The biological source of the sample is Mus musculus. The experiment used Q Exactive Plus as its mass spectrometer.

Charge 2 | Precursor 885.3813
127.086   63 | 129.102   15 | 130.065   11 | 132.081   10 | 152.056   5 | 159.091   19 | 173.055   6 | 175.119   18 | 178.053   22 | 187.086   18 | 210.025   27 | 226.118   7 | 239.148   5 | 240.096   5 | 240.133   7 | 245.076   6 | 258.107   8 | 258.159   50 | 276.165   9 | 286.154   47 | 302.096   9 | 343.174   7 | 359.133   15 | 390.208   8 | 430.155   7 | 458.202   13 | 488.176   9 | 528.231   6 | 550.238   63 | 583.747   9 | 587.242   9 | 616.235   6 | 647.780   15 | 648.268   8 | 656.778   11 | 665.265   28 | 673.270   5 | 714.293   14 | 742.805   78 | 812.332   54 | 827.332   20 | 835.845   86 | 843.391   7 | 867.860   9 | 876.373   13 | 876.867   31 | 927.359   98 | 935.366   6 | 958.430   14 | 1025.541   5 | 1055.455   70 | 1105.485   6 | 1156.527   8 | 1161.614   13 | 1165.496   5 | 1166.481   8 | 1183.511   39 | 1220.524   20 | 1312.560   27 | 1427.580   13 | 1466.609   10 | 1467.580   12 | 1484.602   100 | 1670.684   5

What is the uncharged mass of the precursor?
1768.748 Da. Working: subtract the proton mass 1.00728 from the m/z, then multiply by 2.

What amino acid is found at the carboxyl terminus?
It is arginine (R).

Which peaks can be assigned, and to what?
175.119 y1 +R, 276.165 y2 +T, 390.208 y3 +N, 550.238 y4 +C[Carbamidomethyl], 665.265 y5 +D, 812.332 y6 +F, 927.359 y7 +D, 1055.455 y8 +K, 528.231 y8++, 1183.511 y9 +Q, 1312.560 y10 +E, 656.778 y10++, 1427.580 y11 +D, 714.293 y11++, 1484.602 y12 +G, 742.805 y12++, 1670.684 y13 +W, 835.845 y13++, 286.154 b2 +VW, 343.174 b3 +G, 458.202 b4 +D, 587.242 b5 +E, 843.391 b7 +QK, 958.430 b8 +D, 1105.485 b9 +F, 1220.524 b10 +D, 1165.496 y9-H2O, 1166.481 y9-NH3, 583.747 y9-NH3++, 647.780 y10-H2O++, 648.268 y10-NH3++, 1467.580 y12-NH3, 827.332 y13-NH3++, 258.159 a2, 876.373 prec-H2O++, 876.867 prec-NH3++, 173.055 GD internal, 240.096 EQ-H2O internal, 245.076 DE internal, 258.107 EQ internal, 302.096 GDE internal, 359.133 WGD internal, 430.155 GDEQ internal, 488.176 WGDE internal, 159.091 immonium W

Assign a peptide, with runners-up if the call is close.
VWGDEQKDFDC[Carbamidomethyl]NTR (near certain)

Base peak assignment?
Ion y12 is the peak at m/z 1484.602: the last 12 residues (GDEQKDFDCNTR), charge 1+.

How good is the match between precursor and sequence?
We calculate m/z 885.3810, so the error is +0.3 ppm.

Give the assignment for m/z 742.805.
m/z 742.805 is identified as y12++, representing the last 12 residues (GDEQKDFDCNTR), charge 2+.

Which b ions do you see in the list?
b2, b3, b4, b5, b7, b8, b9 and b10.